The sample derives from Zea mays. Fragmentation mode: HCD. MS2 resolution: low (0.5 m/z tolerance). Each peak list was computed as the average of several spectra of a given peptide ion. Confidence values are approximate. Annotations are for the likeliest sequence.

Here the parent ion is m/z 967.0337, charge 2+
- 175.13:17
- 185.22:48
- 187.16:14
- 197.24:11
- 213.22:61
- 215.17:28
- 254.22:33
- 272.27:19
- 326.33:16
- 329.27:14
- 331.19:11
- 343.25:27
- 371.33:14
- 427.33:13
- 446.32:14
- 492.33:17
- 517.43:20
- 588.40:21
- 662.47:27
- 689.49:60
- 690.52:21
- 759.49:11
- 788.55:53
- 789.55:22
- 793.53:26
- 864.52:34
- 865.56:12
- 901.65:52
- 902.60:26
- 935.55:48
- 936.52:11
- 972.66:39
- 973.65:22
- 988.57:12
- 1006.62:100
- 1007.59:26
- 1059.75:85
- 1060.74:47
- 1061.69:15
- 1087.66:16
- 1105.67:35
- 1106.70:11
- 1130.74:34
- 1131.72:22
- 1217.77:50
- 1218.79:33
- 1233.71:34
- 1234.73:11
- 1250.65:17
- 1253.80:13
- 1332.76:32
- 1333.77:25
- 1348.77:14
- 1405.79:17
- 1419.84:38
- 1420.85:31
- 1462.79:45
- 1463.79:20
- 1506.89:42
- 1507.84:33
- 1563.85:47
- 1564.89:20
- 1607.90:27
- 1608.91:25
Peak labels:
175.13 → y1
446.32 → y4
517.43 → y5
588.40 → y6
689.49 → y7
788.55 → y8
901.65 → y9
972.66 → y10
1059.75 → y11
1130.74 → y12
1217.77 → y13
1332.76 → y14
1419.84 → y15
1506.89 → y16
1607.90 → y17
213.22 → b2
326.33 → b3
427.33 → b4
185.22 → a2
690.52 → y7+i
789.55 → y8+i
902.60 → y9+i
973.65 → y10+i
1060.74 → y11+i
1131.72 → y12+i
1218.79 → y13+i
1333.77 → y14+i
1420.85 → y15+i
1507.84 → y16+i
1608.91 → y17+i
Candidate: LVLTSSDSASALVTAATVAR
Conf.: firm
PTMs: none; Calculated monoisotopic mass: 1932.0528 Da; Matched intensity: 56%; Backbone bonds with an ion: 16 of 19; Order not shown by the fragments: L1-V2, T17-A19